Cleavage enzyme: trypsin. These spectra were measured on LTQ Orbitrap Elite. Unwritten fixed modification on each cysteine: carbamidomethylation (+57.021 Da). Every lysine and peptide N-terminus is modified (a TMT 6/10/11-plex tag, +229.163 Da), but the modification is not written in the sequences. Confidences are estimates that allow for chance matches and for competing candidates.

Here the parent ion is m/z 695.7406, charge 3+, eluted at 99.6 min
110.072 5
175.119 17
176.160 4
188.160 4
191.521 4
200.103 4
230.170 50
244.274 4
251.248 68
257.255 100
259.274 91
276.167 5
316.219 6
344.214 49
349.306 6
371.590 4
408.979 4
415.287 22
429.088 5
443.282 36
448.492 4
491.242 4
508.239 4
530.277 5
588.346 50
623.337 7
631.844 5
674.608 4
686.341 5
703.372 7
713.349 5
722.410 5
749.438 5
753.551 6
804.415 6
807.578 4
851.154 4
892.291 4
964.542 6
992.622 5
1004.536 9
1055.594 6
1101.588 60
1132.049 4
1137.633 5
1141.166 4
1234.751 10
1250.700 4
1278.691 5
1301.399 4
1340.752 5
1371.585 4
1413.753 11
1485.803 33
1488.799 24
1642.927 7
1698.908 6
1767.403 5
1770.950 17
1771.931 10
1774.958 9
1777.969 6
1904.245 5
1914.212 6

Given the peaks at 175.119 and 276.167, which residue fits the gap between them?
The difference is 101.048, which corresponds to threonine (T), residue mass 101.048.

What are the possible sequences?
NVPSKPSLTDAQITR
Confidence: 99%

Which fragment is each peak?
ion	m/z
y1	175.119
tag ion	230.170
y2	276.167
a1	316.219
b1	344.214
a2	415.287
b2	443.282
y5	588.346
y6-17	686.341
y6	703.372
b10(2+)	749.438
y7	804.415
y9	1004.536
y10	1101.588
y13	1642.927